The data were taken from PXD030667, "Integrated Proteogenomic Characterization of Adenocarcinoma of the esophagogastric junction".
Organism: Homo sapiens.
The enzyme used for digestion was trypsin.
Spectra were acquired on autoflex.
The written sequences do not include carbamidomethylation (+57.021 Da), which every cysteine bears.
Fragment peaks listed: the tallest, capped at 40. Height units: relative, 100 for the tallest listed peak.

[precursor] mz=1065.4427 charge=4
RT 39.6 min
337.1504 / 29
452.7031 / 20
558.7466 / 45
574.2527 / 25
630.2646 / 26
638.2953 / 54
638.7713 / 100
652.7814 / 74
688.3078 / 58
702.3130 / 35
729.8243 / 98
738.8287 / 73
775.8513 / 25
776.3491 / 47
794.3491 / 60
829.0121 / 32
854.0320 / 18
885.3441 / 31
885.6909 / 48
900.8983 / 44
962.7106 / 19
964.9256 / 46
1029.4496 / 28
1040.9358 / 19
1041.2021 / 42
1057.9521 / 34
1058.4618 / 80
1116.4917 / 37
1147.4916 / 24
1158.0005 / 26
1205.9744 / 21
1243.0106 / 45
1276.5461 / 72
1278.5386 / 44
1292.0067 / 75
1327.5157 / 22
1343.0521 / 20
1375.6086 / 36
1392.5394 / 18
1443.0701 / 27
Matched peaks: b3 337.1504; y8^2+ 452.7031; y10^2+ 558.7466; b10^2+ 574.2527; b11-17^2+ 630.2646; y6 638.2953; b11^2+ 638.7713; y12^2+ 652.7814; b12^2+ 688.3078; y13^2+ 702.3130; b13-18^2+ 729.8243; b13^2+ 738.8287; y14^2+ 775.8513; b14-18^2+ 794.3491; y24^3+ 885.3441; y16^2+ 900.8983; y17^2+ 964.9256; y18^2+ 1029.4496; p-98^4+ 1040.9358; y19^2+ 1057.9521; y19^2+ M+1 1058.4618; y10 1116.4917; b10 1147.4916; y21^2+ 1205.9744; y23-98^2+ 1243.0106; b11 1276.5461; y24-98^2+ 1278.5386; y23^2+ 1292.0067; y24^2+ 1327.5157; y25-98^2+ 1343.0521; b12 1375.6086
First choice: [Gln->pyro-Glu]-QPQENTTHVEEVTEAGDS[Phospho]EGEQSYFVSTPDEHPGGHDR (high, 90%)
Modified residues: cyclisation to pyroglutamate on the N-terminus and phosphorylation on S18; Molecular formula: C174H253N50O74P; Error: +2.5 ppm; Intensity explained: 83%; Bonds covered: 18 of 37; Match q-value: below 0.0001